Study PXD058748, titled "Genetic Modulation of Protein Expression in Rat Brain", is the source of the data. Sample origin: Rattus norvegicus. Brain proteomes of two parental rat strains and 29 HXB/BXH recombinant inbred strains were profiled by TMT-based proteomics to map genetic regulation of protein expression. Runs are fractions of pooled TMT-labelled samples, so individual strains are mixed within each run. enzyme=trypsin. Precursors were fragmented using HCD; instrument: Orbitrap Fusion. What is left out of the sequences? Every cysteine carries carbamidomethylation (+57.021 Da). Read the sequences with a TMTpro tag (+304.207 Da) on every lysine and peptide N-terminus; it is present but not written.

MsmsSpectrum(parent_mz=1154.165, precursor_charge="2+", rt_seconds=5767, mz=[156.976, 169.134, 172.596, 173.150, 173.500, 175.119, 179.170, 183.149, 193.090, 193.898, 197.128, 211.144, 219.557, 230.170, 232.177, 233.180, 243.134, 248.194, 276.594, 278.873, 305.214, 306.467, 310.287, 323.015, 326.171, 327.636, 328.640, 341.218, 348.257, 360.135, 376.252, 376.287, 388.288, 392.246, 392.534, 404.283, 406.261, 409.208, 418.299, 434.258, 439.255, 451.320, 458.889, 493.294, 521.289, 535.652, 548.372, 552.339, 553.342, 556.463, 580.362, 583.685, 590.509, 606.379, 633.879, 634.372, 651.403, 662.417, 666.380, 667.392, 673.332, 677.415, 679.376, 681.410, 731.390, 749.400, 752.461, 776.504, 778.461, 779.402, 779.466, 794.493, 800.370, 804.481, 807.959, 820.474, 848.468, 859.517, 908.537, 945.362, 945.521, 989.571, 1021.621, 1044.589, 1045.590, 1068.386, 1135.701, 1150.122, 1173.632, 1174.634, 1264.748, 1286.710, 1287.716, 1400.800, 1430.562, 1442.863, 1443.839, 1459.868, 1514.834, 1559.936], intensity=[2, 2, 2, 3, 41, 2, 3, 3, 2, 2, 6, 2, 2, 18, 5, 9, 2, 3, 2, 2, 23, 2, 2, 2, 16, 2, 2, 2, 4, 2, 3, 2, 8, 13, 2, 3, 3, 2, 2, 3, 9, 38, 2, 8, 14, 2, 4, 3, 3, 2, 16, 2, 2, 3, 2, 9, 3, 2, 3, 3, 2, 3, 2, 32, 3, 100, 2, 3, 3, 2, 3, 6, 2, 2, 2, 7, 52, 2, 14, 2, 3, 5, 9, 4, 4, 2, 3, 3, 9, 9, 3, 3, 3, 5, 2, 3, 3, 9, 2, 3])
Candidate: SELDVPVEILNITEK
Assignment confidence: 99%
Other possibilities: none in contention
Chemical formula: C91[13C]14H177N19[15N]4O33; Monoisotopic mass: 2306.3230 Da; Intensity explained: 65%; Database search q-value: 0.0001; Protein's organism: Rattus norvegicus; Neutral mass: 2306.315 Da; Order taken from the database: none
Labelled peaks: b4 (749.40) | b5 (848.47) | y1 (451.32) | y3 (681.41) | intact tag (305.21) | int(PVE) (326.17) | y2 (580.36) | b2 (521.29) | y5 (908.54) | b1 (392.25) | b8 iso1 (1174.63) | y10 (1459.87) | int(PVEI) (439.26) | b3 (634.37) | y6 (1021.62) | b8 (1173.63) | a2 (493.29) | a5 (820.47) | y4 (794.49) | int(VP) (197.13) | b7 iso1 (1045.59) | b7 (1044.59) | b4-H2O (731.39) | int(PVEILN) (666.38) | b9 iso1 (1287.72) | a3 (606.38) | int(PVEIL) (552.34) | b9 (1286.71) | b6 (945.52) | int(ILN) (341.22) | int(VP-CO) (169.13) | int(EL) (243.13)